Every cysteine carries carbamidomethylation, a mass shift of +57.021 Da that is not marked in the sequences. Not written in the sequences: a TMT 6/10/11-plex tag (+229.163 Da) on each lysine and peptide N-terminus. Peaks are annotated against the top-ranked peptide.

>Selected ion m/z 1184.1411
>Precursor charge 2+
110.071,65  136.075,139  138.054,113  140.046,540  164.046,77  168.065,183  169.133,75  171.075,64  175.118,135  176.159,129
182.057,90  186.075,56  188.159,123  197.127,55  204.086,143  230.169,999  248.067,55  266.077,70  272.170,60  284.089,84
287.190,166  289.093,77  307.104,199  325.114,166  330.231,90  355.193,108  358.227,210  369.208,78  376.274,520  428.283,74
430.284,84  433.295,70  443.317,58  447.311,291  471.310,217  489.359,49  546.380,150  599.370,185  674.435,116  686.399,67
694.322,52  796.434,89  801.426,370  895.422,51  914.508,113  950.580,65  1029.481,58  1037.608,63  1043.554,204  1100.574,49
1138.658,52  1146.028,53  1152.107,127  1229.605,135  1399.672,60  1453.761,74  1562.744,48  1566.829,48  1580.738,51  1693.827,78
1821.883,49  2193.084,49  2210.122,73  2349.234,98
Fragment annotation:
- y1, 376.274
- y2, 447.311
- y3, 546.380
- y4, 674.435
- y6, 950.580
- y7, 1037.608
- y8, 1138.658
- y11, 1453.761
- y12, 1566.829
- b1, 287.190
- b2, 358.227
- b3, 471.310
- b4, 599.370
- b5, 686.399
- b6, 801.426
- b7, 914.508
- b8, 1043.554
- b9, 1100.574
- b10, 1229.605
- b13, 1580.738
- b14, 1693.827
- b15, 1821.883
- y2-NH3, 430.284
- b12-H2O, 1399.672
- b13-H2O, 1562.744
- a2, 330.231
- a3, 443.317
- Imm-Y, 136.075
- tag ion, 230.169
Candidate: GAIQSDIEGETSYLQVAK 99%
Modifications: only the fixed ones
Elemental formula: C98[13C]8H173N23[15N]2O35
Precursor mass error: -2.5 ppm
Source protein: Uncharacterized protein (NEMVEDRAFT_v1g239814, A7RPN4)
Species: Nematostella vectensis

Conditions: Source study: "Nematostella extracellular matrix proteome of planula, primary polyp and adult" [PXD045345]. Material from Nematostella vectensis was analysed. Sample details: material: decellularized mesoglea (extracellular matrix). Digestion: trypsin. Which instrument? Q Exactive.